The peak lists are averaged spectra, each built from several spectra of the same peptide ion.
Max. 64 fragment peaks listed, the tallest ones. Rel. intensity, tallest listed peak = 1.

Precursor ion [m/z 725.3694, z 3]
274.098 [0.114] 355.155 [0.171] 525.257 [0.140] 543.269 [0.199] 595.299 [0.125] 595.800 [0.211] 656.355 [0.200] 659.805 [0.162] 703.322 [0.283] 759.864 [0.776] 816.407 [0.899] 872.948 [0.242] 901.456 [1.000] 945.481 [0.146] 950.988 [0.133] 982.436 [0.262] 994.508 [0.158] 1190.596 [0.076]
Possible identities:
* ADSVGLILSDGSEITSDNRPK	highly likely
Theoretical neutral mass: 2173.0863 Da; Bond coverage: 8 of 20
Interpreted peaks: 659.805 -> y12(2+) | 703.322 -> y13(2+) +S | 759.864 -> y14(2+) +L | 816.407 -> y15(2+) +I | 872.948 -> y16(2+) +L | 901.456 -> y17(2+) +G | 950.988 -> y18(2+) +V | 994.508 -> y19(2+) +S | 274.098 -> b3 +ADS | 543.269 -> b6 +VGL | 656.355 -> b7 +I | 355.155 -> b4-H2O | 525.257 -> b6-H2O

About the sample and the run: The sample originates from Zea mays. Fragment ions were generated by CID.